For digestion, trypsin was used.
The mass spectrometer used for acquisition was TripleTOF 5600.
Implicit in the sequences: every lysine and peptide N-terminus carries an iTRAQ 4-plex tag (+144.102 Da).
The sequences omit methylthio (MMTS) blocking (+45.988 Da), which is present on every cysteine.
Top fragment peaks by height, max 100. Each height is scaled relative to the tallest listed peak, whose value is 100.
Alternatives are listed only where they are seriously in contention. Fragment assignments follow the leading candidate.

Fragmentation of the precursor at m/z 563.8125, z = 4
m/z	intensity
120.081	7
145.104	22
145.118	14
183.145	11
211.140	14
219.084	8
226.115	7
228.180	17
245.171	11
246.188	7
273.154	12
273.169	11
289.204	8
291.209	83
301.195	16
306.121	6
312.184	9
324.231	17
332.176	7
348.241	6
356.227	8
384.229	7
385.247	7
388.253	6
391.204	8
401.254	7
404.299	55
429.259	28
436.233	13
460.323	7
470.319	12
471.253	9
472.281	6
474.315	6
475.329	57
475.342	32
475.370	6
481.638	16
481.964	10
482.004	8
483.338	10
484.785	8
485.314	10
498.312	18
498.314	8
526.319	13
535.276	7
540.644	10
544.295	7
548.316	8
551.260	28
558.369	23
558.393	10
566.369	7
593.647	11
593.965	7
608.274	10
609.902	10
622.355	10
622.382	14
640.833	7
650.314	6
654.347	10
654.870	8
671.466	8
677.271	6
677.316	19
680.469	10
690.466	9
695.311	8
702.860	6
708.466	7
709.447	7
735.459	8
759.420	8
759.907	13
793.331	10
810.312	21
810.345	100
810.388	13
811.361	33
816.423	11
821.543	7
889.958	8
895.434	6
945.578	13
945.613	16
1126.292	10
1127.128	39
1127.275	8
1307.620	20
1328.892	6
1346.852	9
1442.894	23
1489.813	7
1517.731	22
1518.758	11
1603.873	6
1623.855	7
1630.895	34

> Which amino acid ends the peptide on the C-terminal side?
That is lysine (K).

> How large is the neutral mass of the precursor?
2251.221 Da, where the mass equals 4 times (m/z − 1.00728).

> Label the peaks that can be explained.
245.171  a1
273.169  b1
291.209  y1
324.231  int(PLL)
404.299  y2
436.233  b2
475.342  y3
481.638  y10^3
498.314  int(PQK)
551.260  b3
608.274  b4
622.382  y4
695.311  b5
702.860  b10^2
735.459  y5
810.345  b6
821.543  int(PQKPLL)
945.578  y7
1442.894  y10
1630.895  b12

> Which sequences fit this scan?
QYDGSDPQKPLLM(ox)AIK 0.99

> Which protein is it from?
Membrane steroid-binding protein 1 (MSBP1, Q9XFM6), residues 82 to 97; the same sequence is also encoded elsewhere (other genes: 1).

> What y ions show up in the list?
y1, y2, y3, y4, y5, y7 and y10.